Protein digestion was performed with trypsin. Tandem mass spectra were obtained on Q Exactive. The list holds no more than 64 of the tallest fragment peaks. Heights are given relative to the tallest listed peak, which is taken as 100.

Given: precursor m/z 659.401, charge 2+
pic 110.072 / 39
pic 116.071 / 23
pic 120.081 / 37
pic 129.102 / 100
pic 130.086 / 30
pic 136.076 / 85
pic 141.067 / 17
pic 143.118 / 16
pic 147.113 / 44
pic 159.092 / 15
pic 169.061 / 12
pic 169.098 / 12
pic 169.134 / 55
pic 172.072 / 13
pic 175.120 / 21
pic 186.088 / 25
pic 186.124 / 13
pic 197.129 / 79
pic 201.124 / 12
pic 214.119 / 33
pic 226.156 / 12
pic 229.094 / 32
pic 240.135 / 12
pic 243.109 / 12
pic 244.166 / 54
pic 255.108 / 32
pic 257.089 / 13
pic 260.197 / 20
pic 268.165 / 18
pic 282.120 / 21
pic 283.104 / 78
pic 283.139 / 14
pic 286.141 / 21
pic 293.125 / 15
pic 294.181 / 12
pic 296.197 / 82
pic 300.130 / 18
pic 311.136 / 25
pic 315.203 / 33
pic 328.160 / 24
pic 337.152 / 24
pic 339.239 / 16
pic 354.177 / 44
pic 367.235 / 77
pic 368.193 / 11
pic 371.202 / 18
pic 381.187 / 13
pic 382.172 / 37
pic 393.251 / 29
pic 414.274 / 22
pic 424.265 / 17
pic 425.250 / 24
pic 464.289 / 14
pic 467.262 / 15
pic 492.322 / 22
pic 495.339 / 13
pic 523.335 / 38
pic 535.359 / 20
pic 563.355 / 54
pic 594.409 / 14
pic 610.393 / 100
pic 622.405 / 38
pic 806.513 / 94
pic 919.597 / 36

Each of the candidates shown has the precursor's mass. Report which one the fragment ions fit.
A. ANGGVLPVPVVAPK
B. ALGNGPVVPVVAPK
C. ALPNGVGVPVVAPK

A, sequence ANGGVLPVPVVAPK. The counts of b and y ions that match are 10 for A, 5 for B and 5 for C.

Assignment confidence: high
Peak identities: 129.102 = y(1)-H2O | 610.393 = y(6) | 806.513 = y(8) | 296.197 = internal VPV | 283.104 = b(4)-NH3 | 367.235 = internal GVLP | 244.166 = y(2) | 563.355 = internal PVPVVA | 147.113 = y(1) | 382.172 = b(5)-NH3 | 919.597 = y(9) | 315.203 = y(3) | 214.119 = internal GGV | 229.094 = internal NGG | 130.086 = y(1)-NH3 | 393.251 = internal PVPV | 186.088 = b(2) | 328.160 = internal NGGV | 492.322 = internal PVPVV | 414.274 = y(4) | 282.120 = b(4)-H2O | 300.130 = b(4) | 268.165 = internal VAP | 464.289 = internal PVVAP | 381.187 = b(5)-H2O | 294.181 = internal PVP | 226.156 = y(2)-H2O | 243.109 = b(3) | 169.061 = b(2)-NH3